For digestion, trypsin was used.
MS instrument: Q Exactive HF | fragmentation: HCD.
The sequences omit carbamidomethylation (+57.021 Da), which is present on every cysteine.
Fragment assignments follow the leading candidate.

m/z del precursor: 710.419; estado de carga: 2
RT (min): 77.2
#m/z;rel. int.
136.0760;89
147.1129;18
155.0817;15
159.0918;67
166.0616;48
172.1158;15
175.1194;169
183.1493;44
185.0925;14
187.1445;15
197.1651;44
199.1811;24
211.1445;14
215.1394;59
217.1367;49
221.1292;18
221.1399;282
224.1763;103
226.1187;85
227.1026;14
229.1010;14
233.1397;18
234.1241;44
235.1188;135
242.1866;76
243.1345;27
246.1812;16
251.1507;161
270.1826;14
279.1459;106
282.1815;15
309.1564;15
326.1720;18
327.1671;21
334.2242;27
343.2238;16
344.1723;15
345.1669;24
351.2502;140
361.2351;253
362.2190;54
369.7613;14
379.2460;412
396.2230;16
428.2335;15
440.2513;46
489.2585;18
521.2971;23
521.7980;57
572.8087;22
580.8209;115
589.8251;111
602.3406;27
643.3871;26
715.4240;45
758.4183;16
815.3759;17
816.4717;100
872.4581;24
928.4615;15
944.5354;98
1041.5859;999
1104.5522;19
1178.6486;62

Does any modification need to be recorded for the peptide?
No, nothing to report.

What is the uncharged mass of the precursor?
The m/z less the proton mass (1.00728), all multiplied by 2, is 1418.823 Da.

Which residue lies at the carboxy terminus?
Arginine, i.e. R.

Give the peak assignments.
159.09  immonium W
175.12  y1
187.14  int. TI-CO
215.14  int. TI
224.18  b2-H2O
226.12  int. PQ
235.12  int. HP
242.19  b2
251.15  int. IH
309.16  int. PQT-H2O
327.17  int. PQT
344.17  y2-NH3
351.25  a3
361.24  b3-H2O
362.22  b3-NH3
379.25  b3
428.23  int. IAGW
440.25  int. PQTI
489.26  y4
521.30  y9^2
580.82  y10-H2O^2
589.83  y10^2
602.34  y5
715.42  y6
816.47  y7
944.54  y8
1041.59  y9
1178.65  y10

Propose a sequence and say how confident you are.
  KIHPQTIIAGWR, 99%